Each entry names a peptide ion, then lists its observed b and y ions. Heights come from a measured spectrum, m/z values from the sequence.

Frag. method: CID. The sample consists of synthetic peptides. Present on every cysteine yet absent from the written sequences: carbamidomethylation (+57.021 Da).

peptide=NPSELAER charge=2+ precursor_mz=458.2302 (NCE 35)
175.1190; 7 y1
212.1030; 18 b2
244.6450; 1 y4++
299.1350; 3 b3
304.1616; 17 y2
309.1663; 1 y5++
352.6823; 10 y6++
375.1987; 39 y3
401.2087; 100 y7++
428.1776; 9 b4
488.2827; 37 y4
541.2617; 8 b5
612.2988; 4 b6
617.3253; 30 y5
704.3574; 40 y6
741.3414; 3 b7
801.4101; 2 y7

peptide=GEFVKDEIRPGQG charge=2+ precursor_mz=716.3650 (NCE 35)
204.0979; 1 y2
261.1194; 1 y3
314.1823; 1 y6++
334.1397; 27 b3
358.1721; 17 y4
378.7036; 1 y7++
403.1900; 1 b7++
433.2082; 10 b4
436.2170; 1 y8++
500.2645; 24 y9++
514.2732; 32 y5
537.7825; 4 b9++
549.7988; 16 y10++
561.3031; 3 b5
586.3090; 3 b10++
623.3329; 40 y11++
627.3573; 37 y6
676.3301; 18 b6
678.8489; 16 b12++
687.8542; 6 y12++
756.3999; 29 y7
805.3727; 16 b7
871.4268; 100 y8
918.4567; 13 b8
999.5218; 63 y9
1074.5579; 39 b9
1098.5902; 10 y10
1171.6106; 1 b10
1228.6321; 1 b11
1245.6586; 1 y11

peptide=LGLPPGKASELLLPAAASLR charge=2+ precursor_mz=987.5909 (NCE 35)
284.1969; 1 b3
288.2030; 1 y2
375.2350; 1 y3
381.2496; 1 b4
446.2722; 2 y4
475.7689; 1 b10++
478.3024; 1 b5
517.3093; 1 y5
532.3110; 1 b11++
535.3239; 1 b6
577.3506; 1 y11++
588.3464; 1 y6
620.8666; 1 y12++
645.3950; 1 b13++
656.3852; 1 y13++
663.4188; 1 b7
685.3992; 20 y7
729.4399; 1 b15++
734.4559; 3 b8
748.9434; 2 y15++
797.4698; 2 y16++
798.4832; 9 y8
800.4771; 1 b17++
821.4880; 2 b9
845.9962; 100 y17++
900.5351; 1 b19++
902.5382; 5 y18++
911.5673; 6 y9
931.0489; 2 y19++
950.5306; 3 b10
1024.6514; 5 y10
1063.6146; 2 b11
1153.6940; 2 y11
1176.6987; 3 b12
1240.7260; 6 y12
1289.7827; 9 b13
1311.7631; 10 y13
1386.8356; 1 b14
1439.8580; 1 y14
1457.8727; 1 b15
1496.8795; 1 y15
1528.9098; 1 b16
1593.9323; 4 y16
1599.9469; 1 b17
1686.9789; 1 b18
1690.9850; 1 y17
1800.0630; 1 b19
1804.0691; 1 y18

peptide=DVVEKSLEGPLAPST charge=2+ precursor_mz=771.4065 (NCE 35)
215.1026; 1 b2
304.1503; 38 y3
314.1711; 1 b3
375.1874; 11 y4
386.2160; 1 b7++
443.2137; 3 b4
479.2480; 1 b9++
488.2715; 1 y5
527.7744; 1 b10++
550.3033; 1 y11++
571.3086; 2 b5
584.3164; 1 b11++
585.3243; 8 y6
614.8246; 1 y12++
619.8350; 4 b12++
642.3457; 53 y7
658.3406; 2 b6
664.3588; 3 y13++
668.3614; 2 b13++
711.8774; 9 b14++
713.8930; 1 y14++
771.3883; 1 y8
771.4247; 1 b7
884.4724; 1 y9
900.4673; 60 b8
957.4888; 8 b9
971.5044; 4 y10
1054.5415; 1 b10
1099.5994; 2 y11
1167.6256; 22 b11
1228.6420; 2 y12
1238.6627; 100 b12
1327.7103; 1 y13
1335.7155; 1 b13
1422.7474; 1 b14
1426.7788; 1 y14

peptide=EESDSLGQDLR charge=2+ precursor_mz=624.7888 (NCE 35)
175.1190; 1 y1
259.0925; 3 b2
288.2030; 14 y2
294.6586; 1 y5++
346.1245; 1 b3
351.2007; 1 y6++
394.7167; 1 y7++
403.2299; 24 y3
452.2302; 1 y8++
461.1514; 1 b4
495.7462; 7 y9++
531.2885; 16 y4
548.1835; 2 b5
560.2675; 1 y10++
588.3100; 100 y5
661.2675; 8 b6
701.3940; 22 y6
718.2890; 2 b7
788.4261; 15 y7
846.3476; 2 b8
903.4531; 4 y8
961.3745; 7 b9
990.4850; 15 y9
1074.4586; 3 b10
1119.5277; 1 y10

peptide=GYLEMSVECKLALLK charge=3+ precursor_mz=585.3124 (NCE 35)
187.1441; 1 y3++
221.0921; 9 b2
260.1969; 1 y2
279.2047; 1 y5++
334.1761; 6 b3
343.2522; 1 y6++
373.2809; 1 y3
423.2675; 2 y7++
444.3181; 1 y4
463.2187; 4 b4
487.7888; 4 y8++
537.3230; 4 y9++
557.4021; 1 y5
580.8390; 1 y10++
594.2592; 1 b5
599.2676; 1 b10++
646.3593; 13 y11++
655.8096; 1 b11++
681.2913; 1 b6
685.4971; 1 y6
691.3282; 1 b12++
710.8806; 33 y12++
767.4226; 100 y13++
780.3597; 1 b7
845.5277; 1 y7
909.4022; 1 b8
974.5703; 1 y8
1069.4329; 1 b9
1160.6708; 1 y10
1197.5278; 1 b10
1310.6119; 1 b11

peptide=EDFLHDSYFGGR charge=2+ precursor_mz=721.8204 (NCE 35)
232.1404; 1 y2
245.0768; 7 b2
289.1619; 7 y3
379.1612; 1 b6++
392.1452; 14 b3
401.1799; 1 y7++
422.6772; 1 b7++
436.2303; 14 y4
469.7094; 69 y8++
504.2089; 1 b8++
505.2293; 3 b4
526.2514; 17 y9++
577.7431; 1 b9++
599.7856; 58 y10++
606.2538; 1 b10++
634.7646; 1 b11++
642.2882; 22 b5
657.2991; 16 y11++
686.3256; 52 y6
757.3151; 13 b6
801.3526; 96 y7
844.3472; 5 b7
938.4115; 100 y8
1007.4105; 5 b8
1051.4956; 12 y9
1154.4789; 5 b9
1198.5640; 4 y10
1211.5004; 1 b10
1268.5219; 2 b11
1313.5909; 1 y11

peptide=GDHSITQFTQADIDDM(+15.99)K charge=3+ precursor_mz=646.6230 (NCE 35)
199.0770; 1 b4++
205.0912; 1 y3++
294.1482; 5 y2
306.1428; 1 b6++
310.1146; 1 b3
319.1467; 1 y5++
370.1721; 1 b7++
376.6602; 1 y6++
397.1466; 1 b4
409.1751; 11 y3
412.1787; 2 y7++
443.7063; 5 b8++
476.2080; 7 y8++
494.2302; 9 b9++
510.2307; 4 b5
524.2021; 26 y4
526.7319; 9 y9++
558.2595; 24 b10++
593.7780; 29 b11++
600.2661; 9 y10++
611.2784; 5 b6
637.2861; 100 y5
651.2914; 3 b12++
664.2953; 1 y11++
707.8335; 18 b13++
714.8192; 1 y12++
739.3369; 5 b7
752.3131; 41 y6
765.3470; 21 b14++
771.3613; 1 y13++
814.8773; 2 y14++
822.8605; 3 b15++
823.3502; 40 y7
883.4067; 1 y15++
886.4053; 7 b8
896.3782; 5 b16++
940.9202; 1 y16++
951.4088; 4 y8
987.4531; 3 b9
1052.4564; 1 y9
1115.5116; 2 b10
1186.5487; 1 b11
1199.5249; 1 y10
1301.5757; 1 b12

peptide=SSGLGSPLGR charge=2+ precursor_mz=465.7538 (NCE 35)
175.0713; 5 b2
175.1190; 5 y1
232.0928; 14 b3
232.1404; 14 y2
265.1583; 1 y5++
345.1768; 31 b4
345.2245; 31 y3
350.2110; 1 y7++
378.7218; 11 y8++
402.1983; 7 b5
422.2378; 3 y9++
442.2773; 39 y4
489.2303; 9 b6
529.3093; 24 y5
586.2831; 100 b7
586.3307; 100 y6
699.3672; 8 b8
699.4148; 8 y7
756.3887; 18 b9
756.4363; 18 y8
843.4683; 1 y9